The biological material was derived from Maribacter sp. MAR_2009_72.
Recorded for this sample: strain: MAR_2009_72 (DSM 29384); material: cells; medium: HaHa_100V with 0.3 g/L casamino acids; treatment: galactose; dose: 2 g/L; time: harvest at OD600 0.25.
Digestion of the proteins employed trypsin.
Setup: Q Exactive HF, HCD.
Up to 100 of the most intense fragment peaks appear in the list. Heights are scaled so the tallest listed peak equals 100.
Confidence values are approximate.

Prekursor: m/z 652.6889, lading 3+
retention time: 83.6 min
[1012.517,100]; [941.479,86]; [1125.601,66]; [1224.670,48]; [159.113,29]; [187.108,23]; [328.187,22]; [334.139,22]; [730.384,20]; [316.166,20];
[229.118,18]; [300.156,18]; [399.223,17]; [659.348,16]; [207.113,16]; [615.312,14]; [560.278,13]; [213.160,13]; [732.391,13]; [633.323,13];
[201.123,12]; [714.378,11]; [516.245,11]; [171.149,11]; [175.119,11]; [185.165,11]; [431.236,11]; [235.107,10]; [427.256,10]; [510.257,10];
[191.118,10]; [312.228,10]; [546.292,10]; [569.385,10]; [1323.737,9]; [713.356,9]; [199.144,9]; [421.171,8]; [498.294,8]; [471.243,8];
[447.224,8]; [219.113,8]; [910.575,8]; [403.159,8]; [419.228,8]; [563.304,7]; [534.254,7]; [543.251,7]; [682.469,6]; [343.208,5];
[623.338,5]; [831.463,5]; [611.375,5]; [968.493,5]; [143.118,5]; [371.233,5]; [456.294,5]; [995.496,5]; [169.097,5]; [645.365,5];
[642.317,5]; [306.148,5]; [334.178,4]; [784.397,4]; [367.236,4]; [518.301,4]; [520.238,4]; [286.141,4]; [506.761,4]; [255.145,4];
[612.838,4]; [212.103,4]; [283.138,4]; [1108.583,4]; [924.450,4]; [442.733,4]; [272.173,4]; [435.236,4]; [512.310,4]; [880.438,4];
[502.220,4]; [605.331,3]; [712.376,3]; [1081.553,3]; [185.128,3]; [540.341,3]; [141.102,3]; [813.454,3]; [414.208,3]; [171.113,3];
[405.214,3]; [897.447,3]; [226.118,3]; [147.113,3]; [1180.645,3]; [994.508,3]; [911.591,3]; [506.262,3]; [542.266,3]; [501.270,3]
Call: VSFADLVVLAGT[Dehydrated]AAVENAAR
Estimated probability: 90%
Alternative assignments: nothing close
PTMs: dehydration on T12; Molecular formula: C87H142N24O27; Error: -1.4 ppm; Share of listed intensity explained: 82%; Bond coverage: 15 of 19; Precursor neutral mass: 1955.045 Da; Residues the ladder does not order: V1-S2, T12-A13, N17-A19
Peak labels: [(143.118, "internal AV-CO"), (159.113, "a2"), (169.097, "b2-H2O"), (171.113, "internal AV"), (171.149, "internal VV-CO"), (175.119, "y1"), (185.128, "internal LA"), (185.165, "internal LV-CO"), (187.108, "b2"), (191.118, "internal FA-CO"), (199.144, "internal VV"), (201.123, "internal DL-CO"), (207.113, "internal SF-CO"), (212.103, "internal AGT[Dehydrated]"), (213.160, "internal LV"), (219.113, "internal FA"), (226.118, "internal T[Dehydrated]AA"), (229.118, "internal DL"), (235.107, "internal SF"), (283.138, "internal AGT[Dehydrated]A"), (300.156, "internal ADL"), (312.228, "internal LVV"), (316.166, "b3-H2O"), (328.187, "internal DLV"), (334.139, "internal FAD"), (334.178, "b3"), (399.223, "internal ADLV"), (405.214, "b4"), (414.208, "y4-NH3"), (421.171, "internal SFAD"), (427.256, "internal DLVV"), (431.236, "y4"), (442.733, "y9(2+)"), (447.224, "internal FADL"), (471.243, "y10(2+)"), (506.761, "y11(2+)"), (520.238, "b5"), (542.266, "y5-H2O"), (543.251, "y5-NH3"), (560.278, "y5"), (563.304, "y12(2+)"), (605.331, "a6"), (612.838, "y13(2+)"), (615.312, "b6-H2O"), (633.323, "b6"), (642.317, "y6-NH3"), (659.348, "y6"), (712.376, "y7-H2O"), (713.356, "y7-NH3"), (714.378, "b7-H2O"), (730.384, "y7"), (732.391, "b7"), (784.397, "y8-NH3"), (813.454, "b8-H2O"), (831.463, "b8"), (924.450, "y10-NH3"), (941.479, "y10"), (994.508, "y11-H2O"), (995.496, "y11-NH3"), (1012.517, "y11"), (1108.583, "y12-NH3"), (1125.601, "y12"), (1224.670, "y13"), (1323.737, "y14")]